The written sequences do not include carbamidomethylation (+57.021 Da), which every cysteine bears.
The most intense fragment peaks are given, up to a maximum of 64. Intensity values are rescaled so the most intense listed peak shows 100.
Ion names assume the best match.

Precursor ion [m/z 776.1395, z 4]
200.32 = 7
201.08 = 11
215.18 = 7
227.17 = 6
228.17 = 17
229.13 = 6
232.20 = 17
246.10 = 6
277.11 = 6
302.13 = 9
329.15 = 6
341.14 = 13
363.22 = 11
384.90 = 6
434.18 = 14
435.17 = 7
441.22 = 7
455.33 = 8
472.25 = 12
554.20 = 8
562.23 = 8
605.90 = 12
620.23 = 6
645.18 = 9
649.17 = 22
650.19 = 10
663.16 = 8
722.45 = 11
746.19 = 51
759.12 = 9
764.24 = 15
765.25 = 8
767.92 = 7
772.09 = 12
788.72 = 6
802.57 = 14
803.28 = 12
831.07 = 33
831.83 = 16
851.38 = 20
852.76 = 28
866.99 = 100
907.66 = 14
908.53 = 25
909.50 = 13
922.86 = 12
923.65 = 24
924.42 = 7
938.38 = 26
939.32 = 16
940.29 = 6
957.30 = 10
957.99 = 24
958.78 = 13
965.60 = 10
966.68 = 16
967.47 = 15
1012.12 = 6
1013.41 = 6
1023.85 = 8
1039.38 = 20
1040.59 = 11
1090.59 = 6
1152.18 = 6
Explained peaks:
m/z 232.20: y2 +GR
m/z 363.22: y3 +M
m/z 434.18: y4 +A
m/z 562.23: y5 +Q
m/z 649.17: y6 +S
m/z 764.24: y7 +D
m/z 851.38: y8 +S
m/z 938.38: y9 +S
m/z 1039.38: y10 +T
m/z 341.14: b3 +IRA
m/z 384.90: b8^2
m/z 746.19: b14^2
m/z 831.07: b16^2 +IG
m/z 922.86: b18^2 +AI
m/z 966.68: b19^2 +S
m/z 802.57: b15^2 or y23^3
m/z 650.19: y6 M+1
m/z 765.25: y7 M+1
m/z 939.32: y9 M+1
Possible sequences:
#1 IRAATIAAEDILHDIGAISMTSSDSQAMGR | 0.99
Molecular formula: C128H217N39O46S2 | Theoretical neutral mass: 3100.5281 Da | Explained intensity: 37% | From protein: Urease subunit alpha (ureC, P77837) | Protein positions: 340-369 | Species: Bacillus subtilis | Observed mass: 3100.529 Da

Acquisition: Sample from Bacillus subtilis subsp. subtilis NCIB 3610 = ATCC 6051 = DSM 10. Sample conditions: strain: NCIB 3610; material: pellicle biofilm cells; time: 28 h. Enzyme: trypsin. The technique used to fragment the peptides was HCD. MS2 resolution: low (0.5 m/z tolerance).